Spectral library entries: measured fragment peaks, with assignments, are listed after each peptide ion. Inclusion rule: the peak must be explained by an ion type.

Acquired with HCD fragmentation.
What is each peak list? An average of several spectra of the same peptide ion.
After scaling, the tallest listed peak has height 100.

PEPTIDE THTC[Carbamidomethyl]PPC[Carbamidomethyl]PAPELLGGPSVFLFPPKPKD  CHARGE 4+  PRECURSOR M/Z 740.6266
ion 141.102: 8 internal PA-CO
ion 169.098: 6 internal PA
ion 199.109: 15 internal PE-CO
ion 226.155: 19 internal PK
ion 227.103: 45 internal PE
ion 239.114: 6 b2
ion 299.128: 6 b5^2
ion 323.209: 41 internal PPK
ion 340.189: 41 internal PEL
ion 341.198: 7 y6^2
ion 347.653: 15 b6^2
ion 355.144: 15 internal C[Carbamidomethyl]PP
ion 359.193: 28 y3
ion 427.671: 6 b7^2
ion 453.271: 7 internal PELL
ion 500.193: 42 b4
ion 523.235: 8 internal PPC[Carbamidomethyl]PA
ion 548.358: 15 internal PPKPK
ion 584.343: 14 y5
ion 597.246: 19 b5
ion 681.394: 100 y6
ion 799.942: 6 y15^2
ion 828.457: 18 y7
ion 829.471: 6 y7 M+1
ion 854.328: 34 b7
ion 969.537: 23 y18^2
ion 970.042: 30 y18^2 M+1
ion 1022.421: 20 b9
ion 1088.627: 7 y9
ion 1371.772: 7 y12
ion 1485.809: 19 y14
ion 1486.834: 17 y14 M+1
Assignment confidence: firm

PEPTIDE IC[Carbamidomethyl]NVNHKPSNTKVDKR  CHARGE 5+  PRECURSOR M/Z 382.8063
ion 175.118: 36 y1
ion 303.212: 100 y2
ion 328.183: 7 y14^5
ion 348.865: 7 y9^3
ion 418.238: 12 y3
ion 437.248: 26 y11^3
ion 474.263: 9 y8^2
ion 475.266: 11 y12^3
ion 508.286: 8 y13^3
ion 513.789: 8 y9-H2O^2
ion 517.308: 13 y4
ion 522.791: 54 y9^2
ion 586.841: 10 y10^2
ion 645.402: 9 y5
Assignment confidence: firm